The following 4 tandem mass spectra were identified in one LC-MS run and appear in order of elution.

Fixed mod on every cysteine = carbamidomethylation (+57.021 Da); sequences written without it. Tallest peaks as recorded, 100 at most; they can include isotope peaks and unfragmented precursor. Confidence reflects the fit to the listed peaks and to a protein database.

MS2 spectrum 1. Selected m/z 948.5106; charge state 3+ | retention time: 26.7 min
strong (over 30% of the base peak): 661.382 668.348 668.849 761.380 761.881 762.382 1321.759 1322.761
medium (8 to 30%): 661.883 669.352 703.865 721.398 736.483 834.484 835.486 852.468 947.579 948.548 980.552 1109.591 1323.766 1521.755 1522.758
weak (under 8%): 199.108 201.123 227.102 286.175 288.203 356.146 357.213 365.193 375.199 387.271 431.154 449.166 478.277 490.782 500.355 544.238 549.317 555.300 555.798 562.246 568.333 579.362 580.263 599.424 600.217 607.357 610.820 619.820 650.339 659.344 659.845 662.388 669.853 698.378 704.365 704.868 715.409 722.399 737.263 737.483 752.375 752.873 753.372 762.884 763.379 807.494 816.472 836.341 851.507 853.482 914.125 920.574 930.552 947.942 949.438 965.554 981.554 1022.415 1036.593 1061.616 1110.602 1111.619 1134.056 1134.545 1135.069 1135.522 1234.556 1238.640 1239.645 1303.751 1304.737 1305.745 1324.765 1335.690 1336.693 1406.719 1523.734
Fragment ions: y13^2 (761.38), y11^2 (668.35), y13^2 iso1 (761.88), y11^2 iso1 (668.85), y13^2 iso2 (762.38), y13 (1521.76), y11^2 iso2 (669.35), y7-NH3 (834.48), y13 iso1 (1522.76), y12^2 (703.87), y6 (736.48), y7-NH3 iso1 (835.49), y9 (1109.59), y8 (980.55), y12^2 iso1 (704.37), y13^2 iso3 (762.88), y4 (500.36), y7 (851.51), PE internal (227.10), PEE internal (356.15), y13-NH3^2 (752.87), y11-H2O^2 (659.34), y2 (288.20), y11 (1335.69), y11 iso1 (1336.69), y10 (1238.64), y5 (599.42), y9 iso1 (1110.60), y3 (387.27), y11^2 iso3 (669.85), y13-H2O^2 (752.38), y8 iso1 (981.55), y6 iso1 (737.48), PE-CO internal (199.11), PEEED internal (600.22), y11-H2O^2 iso1 (659.85), y10 iso1 (1239.65), y13-NH3^2 iso1 (753.37), y12^2 iso2 (704.87), y9^2 iso1 (555.80), y9^2 (555.30), y12 (1406.72), y10-H2O^2 (610.82), y10^2 (619.82), y8^2 (490.78)
Peptide call: ALLCLAVAALVRADAPEEEDHVLVLR (prob. 0.90)

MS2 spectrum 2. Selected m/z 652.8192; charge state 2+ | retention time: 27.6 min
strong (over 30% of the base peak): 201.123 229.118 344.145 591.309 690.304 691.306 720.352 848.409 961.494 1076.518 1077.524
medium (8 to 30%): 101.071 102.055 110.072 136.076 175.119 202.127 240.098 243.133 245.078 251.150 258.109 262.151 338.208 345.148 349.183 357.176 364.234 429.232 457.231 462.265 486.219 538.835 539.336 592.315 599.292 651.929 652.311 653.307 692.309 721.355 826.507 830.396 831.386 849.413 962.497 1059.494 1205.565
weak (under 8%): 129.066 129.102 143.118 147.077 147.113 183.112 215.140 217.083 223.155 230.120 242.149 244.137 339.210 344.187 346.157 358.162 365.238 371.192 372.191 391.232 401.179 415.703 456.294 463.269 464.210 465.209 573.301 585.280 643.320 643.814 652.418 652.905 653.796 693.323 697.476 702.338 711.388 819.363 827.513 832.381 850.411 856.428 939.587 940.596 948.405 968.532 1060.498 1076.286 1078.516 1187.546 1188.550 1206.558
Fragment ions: y9 (1076.52), a2 (201.12), b3 (344.15), y6 (720.35), y7 (848.41), b2 (229.12), y9 iso1 (1077.52), y5 (591.31), y8 (961.49), y4 (462.27), y7 iso1 (849.41), y3 (349.18), y2 (262.15), y6 iso1 (721.36), EL internal (243.13), y1 (175.12), immonium E (102.06), y10 (1205.57), ED internal (245.08), y7-NH3 (831.39), y8 iso1 (962.50), immonium Q (101.07), a4 (429.23), QE internal (258.11), y7-H2O (830.40), y5 iso1 (592.32), QE-H2O internal (240.10), y9-NH3 (1059.49), b3 iso1 (345.15), EDLQ internal (486.22), a2 iso1 (202.13), b4 (457.23), DLQ internal (357.18), y10 iso1 (1206.56), LQ internal (242.15), y7-H2O^2 (415.70), y6-H2O (702.34), y7 iso2 (850.41), y10-H2O iso1 (1188.55), EL internal iso1 (244.14), y10-H2O (1187.55), precursor-H2O^2 (643.81), LQE internal (371.19), y9-NH3 iso1 (1060.50), b2 iso1 (230.12), EDL internal (358.16), EL-CO internal (215.14), y4 iso1 (463.27), y5-H2O (573.30), ED-CO internal (217.08)
Peptide call: VEDLQEELSSR (prob. 0.99)

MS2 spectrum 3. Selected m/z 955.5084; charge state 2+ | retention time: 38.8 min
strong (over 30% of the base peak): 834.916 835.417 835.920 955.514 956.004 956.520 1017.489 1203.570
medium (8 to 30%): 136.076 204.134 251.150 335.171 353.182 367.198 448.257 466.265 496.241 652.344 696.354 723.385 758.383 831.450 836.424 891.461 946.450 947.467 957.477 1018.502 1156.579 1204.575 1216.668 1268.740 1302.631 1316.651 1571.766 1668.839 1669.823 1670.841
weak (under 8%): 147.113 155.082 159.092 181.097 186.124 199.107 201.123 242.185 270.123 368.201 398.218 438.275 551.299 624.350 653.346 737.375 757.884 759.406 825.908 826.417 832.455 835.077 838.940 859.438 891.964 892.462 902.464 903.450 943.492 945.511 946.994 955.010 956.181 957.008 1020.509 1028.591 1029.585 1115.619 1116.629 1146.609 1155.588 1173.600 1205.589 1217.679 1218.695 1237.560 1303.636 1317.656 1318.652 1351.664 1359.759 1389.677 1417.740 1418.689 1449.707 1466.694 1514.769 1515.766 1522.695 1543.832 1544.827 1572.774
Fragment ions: y15^2 (834.92), y15^2 iso1 (835.42), y15^2 iso2 (835.92), y10 (1203.57), y9 (1017.49), y3 (367.20), y10 iso1 (1204.58), y15 (1668.84), y8 (946.45), y2 (204.13), PGPTL internal (466.27), y14 (1571.77), immonium Y (136.08), PGPTLW internal (652.34), y6 (696.35), y11 (1316.65), y13^2 iso1 (758.38), y15^2 iso3 (836.42), y4 (496.24), y16^2 (891.46), PGPT internal (353.18), y16^2 iso1 (891.96), y1 (147.11), y13^2 (757.88), b14 iso1 (1544.83), y10 iso2 (1205.59), y11 iso1 (1317.66), y3 iso1 (368.20), y13 (1514.77), y16^2 iso2 (892.46), b14 (1543.83), immonium W (159.09), y11 iso2 (1318.65), y13 iso1 (1515.77), y14 iso1 (1572.77), precursor-NH3^2 (946.99), y2-H2O (186.12), PGPTLW internal iso1 (653.35), PG internal (155.08), PT-H2O internal (181.10), SL internal (201.12), b2 (242.19), y15-H2O^2 (825.91), PT internal (199.11)
Peptide call: KLPGPTLWASYSLEYGK (prob. 0.99)

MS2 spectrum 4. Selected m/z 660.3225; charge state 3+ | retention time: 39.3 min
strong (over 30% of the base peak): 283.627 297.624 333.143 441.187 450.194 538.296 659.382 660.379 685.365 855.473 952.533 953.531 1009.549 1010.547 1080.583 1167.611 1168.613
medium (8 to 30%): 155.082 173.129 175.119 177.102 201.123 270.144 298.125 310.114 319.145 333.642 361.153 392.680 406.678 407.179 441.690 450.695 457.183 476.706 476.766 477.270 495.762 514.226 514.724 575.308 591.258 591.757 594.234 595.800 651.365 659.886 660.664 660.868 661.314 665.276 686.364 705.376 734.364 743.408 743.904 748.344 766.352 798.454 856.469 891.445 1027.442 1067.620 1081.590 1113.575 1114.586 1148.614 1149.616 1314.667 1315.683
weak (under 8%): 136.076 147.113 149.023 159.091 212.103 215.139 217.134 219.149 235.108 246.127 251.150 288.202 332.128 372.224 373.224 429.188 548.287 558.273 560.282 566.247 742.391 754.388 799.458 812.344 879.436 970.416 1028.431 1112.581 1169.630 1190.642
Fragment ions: b5^2 (297.62), b6^2 (333.14), y9 (1009.55), y8 (952.53), y5 (685.37), b8-H2O^2 (441.19), y11 (1167.61), y7 (855.47), b8^2 (450.19), y8 iso1 (953.53), y9 iso1 (1010.55), y10 (1080.58), y4 (538.30), y11 iso1 (1168.61), b5 (594.23), y1 (175.12), b10^2 (514.23), b6 (665.28), b7^2 (406.68), b6^2 iso1 (333.64), b8-H2O^2 iso1 (441.69), b5^2 iso1 (298.13), y8^2 (476.77), y12 (1314.67), y5 iso1 (686.36), b10 (1027.44), y7 iso1 (856.47), y10 iso1 (1081.59), b4 (457.18), b12^2 (591.26), b10^2 iso1 (514.72), y11-H2O (1149.62), y6 (798.45), b8^2 iso1 (450.70), b7^2 iso1 (407.18), GP internal (155.08), b3 (310.11), b9-H2O^2 (476.71), y11-H2O^2 (575.31), b12^2 iso1 (591.76), y8^2 iso1 (477.27), immonium Y (136.08), y2 (288.20), y6 iso1 (799.46), a5 (566.25), FS internal (235.11), b9 (970.42), b7 (812.34), a4 (429.19), GPG internal (212.10)
Peptide call: HGDFHAFSAGPGLFSYIR (prob. 0.99)

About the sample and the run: Material from Homo sapiens was analysed. Sample conditions: run type: fraction series; strain: Hep3B; material: cells; health: hepatocellular carcinoma; method: Q Exactive, data-dependent LC-MS/MS; fraction: fraction 17. Spectra were acquired by HCD fragmentation.